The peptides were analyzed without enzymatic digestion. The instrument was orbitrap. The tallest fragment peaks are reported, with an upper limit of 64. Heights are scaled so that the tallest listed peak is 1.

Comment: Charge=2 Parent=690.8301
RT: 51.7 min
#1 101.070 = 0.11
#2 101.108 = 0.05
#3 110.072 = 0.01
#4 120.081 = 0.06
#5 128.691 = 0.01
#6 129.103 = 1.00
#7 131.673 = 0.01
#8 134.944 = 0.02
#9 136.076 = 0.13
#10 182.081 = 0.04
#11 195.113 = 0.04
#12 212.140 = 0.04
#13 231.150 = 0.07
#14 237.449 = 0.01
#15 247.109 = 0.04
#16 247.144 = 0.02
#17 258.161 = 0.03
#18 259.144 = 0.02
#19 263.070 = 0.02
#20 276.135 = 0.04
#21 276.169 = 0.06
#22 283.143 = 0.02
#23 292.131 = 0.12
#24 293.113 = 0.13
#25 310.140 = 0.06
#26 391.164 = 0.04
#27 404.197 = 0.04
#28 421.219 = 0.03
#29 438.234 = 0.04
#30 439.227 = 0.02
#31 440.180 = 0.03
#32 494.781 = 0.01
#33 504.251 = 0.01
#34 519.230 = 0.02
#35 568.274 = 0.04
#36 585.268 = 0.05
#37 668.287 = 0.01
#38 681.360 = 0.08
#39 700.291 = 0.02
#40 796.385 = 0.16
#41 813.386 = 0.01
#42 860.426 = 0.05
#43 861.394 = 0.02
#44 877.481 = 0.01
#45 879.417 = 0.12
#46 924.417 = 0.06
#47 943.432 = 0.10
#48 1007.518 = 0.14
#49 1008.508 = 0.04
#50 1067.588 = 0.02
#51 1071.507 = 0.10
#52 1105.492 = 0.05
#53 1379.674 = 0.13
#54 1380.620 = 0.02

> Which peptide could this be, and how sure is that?
KFYEIDM(+15.99)KQY
Reliability: near certain

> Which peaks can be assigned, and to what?
y1 182.081
y2 310.140
y3 438.234
y4 585.268
y5 700.291
y6 813.386
y8 1105.492
b2 276.169
b3 439.227
b4 568.274
b5 681.360
b6 796.385
b7 943.432
b8 1071.507
y2-NH3 293.113
y7-H2O 924.417
b2-H2O 258.161
b2-NH3 259.144
b3-H2O 421.219
b7-CH4SO 879.417
b8-CH4SO 1007.518
a1 101.108
int. DM(+15.99)K 391.164
int. M(+15.99)KQ 404.197
int. FYE 440.180
int. IDM(+15.99)K 504.251
Q immonium 101.070
F immonium 120.081
Y immonium 136.076